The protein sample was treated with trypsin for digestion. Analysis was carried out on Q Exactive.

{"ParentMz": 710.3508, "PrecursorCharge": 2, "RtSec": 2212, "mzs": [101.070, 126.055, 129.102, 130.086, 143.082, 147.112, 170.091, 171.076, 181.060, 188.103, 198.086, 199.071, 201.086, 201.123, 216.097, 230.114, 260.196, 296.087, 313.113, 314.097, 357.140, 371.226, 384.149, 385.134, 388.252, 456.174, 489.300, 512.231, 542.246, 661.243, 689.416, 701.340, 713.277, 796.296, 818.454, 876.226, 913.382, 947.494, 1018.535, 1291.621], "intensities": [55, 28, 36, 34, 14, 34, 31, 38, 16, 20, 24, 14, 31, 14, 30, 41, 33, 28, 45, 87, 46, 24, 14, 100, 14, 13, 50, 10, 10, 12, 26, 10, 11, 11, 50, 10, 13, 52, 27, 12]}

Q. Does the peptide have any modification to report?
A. No, there is none to report.

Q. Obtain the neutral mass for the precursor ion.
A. Taking the proton mass 1.00728 off the m/z and then multiplying by 2 gives 1418.687 Da.

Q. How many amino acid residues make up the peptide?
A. Number of residues: 13.

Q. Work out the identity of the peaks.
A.
| m/z | ion |
|---|---|
| 147.112 | y1 |
| 260.196 | y2 |
| 388.252 | y3 |
| 489.300 | y4 |
| 689.416 | y6 |
| 818.454 | y7 |
| 947.494 | y8 |
| 1018.535 | y9 |
| 1291.621 | y12 |
| 216.097 | b2 |
| 129.102 | y1-H2O |
| 130.086 | y1-NH3 |
| 371.226 | y3-NH3 |
| 198.086 | b2-H2O |
| 199.071 | b2-NH3 |
| 313.113 | b3-H2O |
| 314.097 | b3-NH3 |
| 384.149 | b4-H2O |
| 385.134 | b4-NH3 |
| 456.174 | b5-NH3 |
| 913.382 | b9-H2O |
| 101.070 | a1 |
| 188.103 | a2 |
| 701.340 | prec-H2O^2+ |
| 143.082 | int. AA |
| 201.086 | int. AE |
| 201.123 | int. TV |
| 230.114 | int. TQ |

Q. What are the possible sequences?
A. QSDAAEETVTQIK - 99%

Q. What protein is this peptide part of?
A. Methyl-accepting transducer domain-containing protein (HMPREF9195_01904, A0AA87TEG9, Treponema medium), residues 493 to 505.

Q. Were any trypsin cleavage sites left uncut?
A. Missed sites: 0.

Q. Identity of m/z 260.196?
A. The peak at m/z 260.196 is assigned to y2, which represents the last 2 residues (IK), charge 1+.

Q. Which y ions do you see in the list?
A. y1, y2, y3, y4, y6, y7, y8, y9 and y12.